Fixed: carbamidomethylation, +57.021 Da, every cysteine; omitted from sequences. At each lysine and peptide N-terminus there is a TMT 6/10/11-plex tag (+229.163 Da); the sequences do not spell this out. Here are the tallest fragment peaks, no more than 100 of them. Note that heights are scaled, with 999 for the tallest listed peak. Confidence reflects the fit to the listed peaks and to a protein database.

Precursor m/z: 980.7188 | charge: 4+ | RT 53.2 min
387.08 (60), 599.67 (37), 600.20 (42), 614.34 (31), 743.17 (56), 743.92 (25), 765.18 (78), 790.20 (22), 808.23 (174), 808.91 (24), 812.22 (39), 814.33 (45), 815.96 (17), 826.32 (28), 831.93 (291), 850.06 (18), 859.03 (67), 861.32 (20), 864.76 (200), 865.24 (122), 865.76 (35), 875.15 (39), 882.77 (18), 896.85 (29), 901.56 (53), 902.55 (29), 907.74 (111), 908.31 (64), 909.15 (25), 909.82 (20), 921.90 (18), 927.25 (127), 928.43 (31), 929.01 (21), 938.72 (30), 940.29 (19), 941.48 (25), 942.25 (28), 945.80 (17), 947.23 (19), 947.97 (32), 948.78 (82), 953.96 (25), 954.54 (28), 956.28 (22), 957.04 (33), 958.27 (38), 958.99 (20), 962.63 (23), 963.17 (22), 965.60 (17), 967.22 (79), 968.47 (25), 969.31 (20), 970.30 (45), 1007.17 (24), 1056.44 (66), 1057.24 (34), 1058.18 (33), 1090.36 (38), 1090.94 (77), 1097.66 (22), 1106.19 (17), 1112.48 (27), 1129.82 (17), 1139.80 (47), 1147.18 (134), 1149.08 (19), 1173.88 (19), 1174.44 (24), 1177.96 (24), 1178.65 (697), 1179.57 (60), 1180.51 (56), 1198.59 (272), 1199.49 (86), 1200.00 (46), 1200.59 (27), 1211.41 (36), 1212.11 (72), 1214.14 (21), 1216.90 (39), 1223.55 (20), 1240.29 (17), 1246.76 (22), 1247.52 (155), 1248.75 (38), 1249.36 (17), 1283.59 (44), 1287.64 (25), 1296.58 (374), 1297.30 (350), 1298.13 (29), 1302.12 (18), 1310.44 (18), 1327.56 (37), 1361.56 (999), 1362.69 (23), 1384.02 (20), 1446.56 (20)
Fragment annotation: y(3) +DPR = 387.08, y(7) = 814.33, y(8) +S = 901.56, y(11) +PEA = 1198.59, y(12) +E = 1327.56, b(19)^2 = 1212.11, b(20)^2 +A = 1247.52, b(21)^2 +V = 1297.30, b(22)^2 +E = 1361.56, y(8) iso1 = 902.55, y(11) iso1 = 1199.49
Shortlist:
  TPEGQAPEEIIM[+15.9949]DQ[+0.9840]HEEIEAVEPEASAEQVDPR (confidence 0.30)
  TPEGQ[+0.9840]APEEIIM[+15.9949]DQHEEIEAVEPEASAEQVDPR (confidence 0.25)
  TPEGQAPEEIIM[+15.9949]DQHEEIEAVEPEASAEQVDPR at M+1 (confidence 0.25)
Measured neutral mass: 3918.846 Da

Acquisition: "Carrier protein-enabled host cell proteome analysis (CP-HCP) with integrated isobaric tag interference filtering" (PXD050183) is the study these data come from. This sample is of Escherichia coli origin. Recorded for this sample: strain: DH5-alpha; material: cell lysate digest; medium: LB broth. Proteolytic enzyme: trypsin. Recorded with CID fragmentation (instrument: Orbitrap Fusion). MS2 resolution: low (0.5 m/z tolerance).